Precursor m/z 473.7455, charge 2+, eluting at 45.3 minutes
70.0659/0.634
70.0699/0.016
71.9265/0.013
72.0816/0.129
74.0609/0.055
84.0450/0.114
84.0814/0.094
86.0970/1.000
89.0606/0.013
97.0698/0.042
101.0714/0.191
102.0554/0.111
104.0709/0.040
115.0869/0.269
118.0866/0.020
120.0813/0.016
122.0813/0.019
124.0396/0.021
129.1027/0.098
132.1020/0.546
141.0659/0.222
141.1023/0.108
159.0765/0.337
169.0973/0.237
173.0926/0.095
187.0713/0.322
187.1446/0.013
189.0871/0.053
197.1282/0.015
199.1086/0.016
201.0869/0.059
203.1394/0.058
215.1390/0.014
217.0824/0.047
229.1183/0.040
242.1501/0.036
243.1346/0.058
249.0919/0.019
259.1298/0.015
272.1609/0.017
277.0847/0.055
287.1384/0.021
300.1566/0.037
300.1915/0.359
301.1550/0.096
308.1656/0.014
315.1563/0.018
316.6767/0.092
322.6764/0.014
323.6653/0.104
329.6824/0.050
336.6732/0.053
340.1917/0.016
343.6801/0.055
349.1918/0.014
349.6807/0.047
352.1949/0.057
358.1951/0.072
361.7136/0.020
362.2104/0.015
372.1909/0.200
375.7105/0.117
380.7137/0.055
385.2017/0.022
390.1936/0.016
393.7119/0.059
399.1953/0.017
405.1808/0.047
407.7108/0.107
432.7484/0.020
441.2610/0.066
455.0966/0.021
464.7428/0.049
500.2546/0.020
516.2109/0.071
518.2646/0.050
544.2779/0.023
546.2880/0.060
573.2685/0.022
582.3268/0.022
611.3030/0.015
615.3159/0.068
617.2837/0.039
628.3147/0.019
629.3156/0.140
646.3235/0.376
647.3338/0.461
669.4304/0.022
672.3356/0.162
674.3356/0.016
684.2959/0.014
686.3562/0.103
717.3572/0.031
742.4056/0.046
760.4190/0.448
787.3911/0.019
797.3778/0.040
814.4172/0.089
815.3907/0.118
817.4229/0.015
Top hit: GELTREEL
Certainty: secure
Calculated mass: 945.4767 Da; Bond coverage: 6 of 7; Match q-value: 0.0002; Observed mass: 945.476 Da
Interpreted peaks: 74.0609 is immonium T, 84.0450 is immonium E-H2O, 86.0970 is immonium L/I, 102.0554 is immonium E, 132.1020 is y1+, 159.0765 is a2+, 187.0713 is b2+, 187.1446 is int LT-CO, 197.1282 is int LT-H2O, 215.1390 is int LT, 243.1346 is y2-H2O+, 272.1609 is a3+, 300.1566 is b3+, 343.6801 is b6++, 380.7137 is y6++, 390.1936 is y3+, 399.1953 is b7-H2O++, 464.7428 is precursor-H2O++, 546.2880 is y4+, 647.3338 is y5+, 686.3562 is b6+, 742.4056 is y6-H2O+, 760.4190 is y6+, 787.3911 is a7+, 797.3778 is b7-H2O+, 815.3907 is b7+

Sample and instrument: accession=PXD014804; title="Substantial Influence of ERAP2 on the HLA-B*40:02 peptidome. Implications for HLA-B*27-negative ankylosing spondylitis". The biological material was derived from Homo sapiens. Conditions of this sample: strain: HMy2.C1R transfected with HLA-B*40:02; material: B lymphoblastoid cells; extract: HLA class I-bound peptides (W6/32 immunoaffinity, acid elution). The samples were not digested with a protease. Instrument and fragmentation method: Q Exactive, HCD.